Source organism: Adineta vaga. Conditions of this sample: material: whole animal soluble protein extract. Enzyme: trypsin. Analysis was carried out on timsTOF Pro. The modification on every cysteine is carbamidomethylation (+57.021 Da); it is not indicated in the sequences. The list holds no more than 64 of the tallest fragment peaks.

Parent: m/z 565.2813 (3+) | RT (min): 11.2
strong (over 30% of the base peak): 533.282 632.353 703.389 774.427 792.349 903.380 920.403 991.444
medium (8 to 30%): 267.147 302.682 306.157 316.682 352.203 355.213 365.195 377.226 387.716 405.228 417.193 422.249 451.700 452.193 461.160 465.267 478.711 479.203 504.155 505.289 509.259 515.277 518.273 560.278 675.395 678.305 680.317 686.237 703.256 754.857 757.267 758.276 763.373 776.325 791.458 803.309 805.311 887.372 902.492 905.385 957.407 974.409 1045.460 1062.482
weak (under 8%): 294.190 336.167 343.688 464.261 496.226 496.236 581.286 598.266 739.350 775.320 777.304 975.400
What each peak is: y3 +HAK at 355.213 | y4 +Y at 518.273 | y5 +C at 678.305 | y6 +N at 792.349 | y7 +Q at 920.403 | y8 +A at 991.444 | y8^2 at 496.226 | y9 +A at 1062.482 | y10^2 +V at 581.286 | y13^2 +HVQ at 763.373 | b3 +PAH at 306.157 | b4 +V at 405.228 | b5 +Q at 533.282 | b5^2 at 267.147 | b6 +V at 632.353 | b6^2 at 316.682 | b7 +A at 703.389 | b7^2 at 352.203 | b8 +A at 774.427 | b8^2 at 387.716 | b9 +Q at 902.492 | y6-NH3 at 775.320 | y7-NH3 at 903.380 | y7-NH3^2 at 452.193 | y8-NH3 at 974.409 | y9-NH3 at 1045.460 | y13-NH3^2 at 754.857 | b5-H2O at 515.277 | b7-NH3^2 at 343.688 | a5 at 505.289 | a7 at 675.395 | HVQ internal at 365.195 | CYH internal at 461.160 | HVQV internal at 464.261
Rank 1: PAHVQVAAQNCYHAK
Chance of being right: 0.99
Theoretical neutral mass: 1692.8155 Da
Mass error: +3.9 ppm
Bonds covered: 11 of 14
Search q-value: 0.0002
Order taken from the database: P1-A2, H13-K15